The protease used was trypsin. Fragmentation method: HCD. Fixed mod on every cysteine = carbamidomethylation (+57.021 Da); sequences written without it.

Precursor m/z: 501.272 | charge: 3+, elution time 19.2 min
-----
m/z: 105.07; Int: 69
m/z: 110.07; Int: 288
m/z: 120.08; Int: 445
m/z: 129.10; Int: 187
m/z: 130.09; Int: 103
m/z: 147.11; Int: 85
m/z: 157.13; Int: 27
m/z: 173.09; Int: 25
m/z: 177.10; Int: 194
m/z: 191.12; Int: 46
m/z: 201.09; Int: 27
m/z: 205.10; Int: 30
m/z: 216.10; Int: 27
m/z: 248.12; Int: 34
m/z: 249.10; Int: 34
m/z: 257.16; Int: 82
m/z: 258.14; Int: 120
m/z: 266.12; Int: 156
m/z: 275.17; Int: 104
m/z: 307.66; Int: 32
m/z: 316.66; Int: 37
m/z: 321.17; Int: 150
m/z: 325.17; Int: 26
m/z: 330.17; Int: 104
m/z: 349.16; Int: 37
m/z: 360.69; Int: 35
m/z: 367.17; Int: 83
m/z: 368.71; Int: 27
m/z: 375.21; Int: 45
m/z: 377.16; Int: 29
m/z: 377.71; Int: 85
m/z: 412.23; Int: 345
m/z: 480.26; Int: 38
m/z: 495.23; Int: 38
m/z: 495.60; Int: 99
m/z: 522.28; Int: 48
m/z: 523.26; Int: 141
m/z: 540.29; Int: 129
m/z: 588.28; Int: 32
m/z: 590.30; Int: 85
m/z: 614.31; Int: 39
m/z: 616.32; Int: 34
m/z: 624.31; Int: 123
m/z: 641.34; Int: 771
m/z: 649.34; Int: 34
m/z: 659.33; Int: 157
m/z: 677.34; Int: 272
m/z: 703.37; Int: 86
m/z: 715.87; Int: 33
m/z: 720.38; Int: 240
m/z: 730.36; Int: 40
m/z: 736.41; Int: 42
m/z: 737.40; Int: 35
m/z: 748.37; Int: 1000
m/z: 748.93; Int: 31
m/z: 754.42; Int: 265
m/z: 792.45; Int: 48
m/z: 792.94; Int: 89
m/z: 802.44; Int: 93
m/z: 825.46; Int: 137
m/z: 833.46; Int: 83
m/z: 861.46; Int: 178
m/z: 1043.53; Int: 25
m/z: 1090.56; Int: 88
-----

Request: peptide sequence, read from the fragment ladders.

The precursor ion at m/z 501.272 carries charge 3+, so its neutral mass is 1500.794 Da.

y series read C-terminus first; origin at water plus a proton (19.018):
y1 147.11: +128.09 = K
y2 275.17: +128.06 = Q
y3 412.23: +137.06 = H
y4 540.29: +128.06 = Q
y5 641.34: +101.05 = T
y6 754.42: +113.08 = L/I
y7 825.46: +71.04 = A
Difference between MH+ and the last y ion: 676.34 = a stretch that the mass alone does not identify

Starting from a proton (1.007), the b series reads from the N-terminus:
b(n) 375.21: +374.20 = a stretch that the mass alone does not identify
b(n) 590.30: +215.09 = possibly N + T, or Q + S (order not shown)
b(n) 677.34: +87.04 = S
b(n) 748.37: +71.03 = A
b(n) 861.46: +113.09 = L/I
b(n) 1090.56: +229.10 = possibly Q + T (order not shown)
Between the last b ion and the whole peptide (MH+ - H2O): 393.23 = a stretch that the mass alone does not identify

What the steps support is <gap 374.20><gap 215.09>SALTQHQK; they leave the rest open. Leu and Ile weigh the same, so both are written L.

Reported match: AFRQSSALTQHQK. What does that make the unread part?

- AFR: calculated 374.207, observed 374.20
- QS: calculated 215.091, observed 215.09
Its calculated mass is 1500.780 Da, and the precursor gives 1500.794.

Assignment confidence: 90%
Fragment assignments: 110.07: imm(H), 120.08: imm(F), 129.10: y1-H2O, 130.09: y1-NH3, 147.11: y1, 191.12: a2, 216.10: int(QS), 257.16: y2-H2O, 258.14: y2-NH3, 266.12: int(QH), 275.17: y2, 321.17: y5^2, 330.17: b6-H2O^2, 349.16: int(TQH-H2O), 367.17: int(TQH), 368.71: y6-H2O^2, 375.21: b3, 377.71: y6^2, 412.23: y3, 480.26: int(LTQH), 495.23: int(TQHQ), 522.28: y4-H2O, 523.26: y4-NH3, 540.29: y4, 590.30: b5, 614.31: b11^2, 624.31: y5-NH3, 641.34: y5, 649.34: a6, 659.33: b6-H2O, 677.34: b6, 715.87: y12^2, 720.38: a7, 730.36: b7-H2O, 736.41: y6-H2O, 737.40: y6-NH3, 748.37: b7, 754.42: y6, 825.46: y7, 833.46: a8, 861.46: b8, 1090.56: b10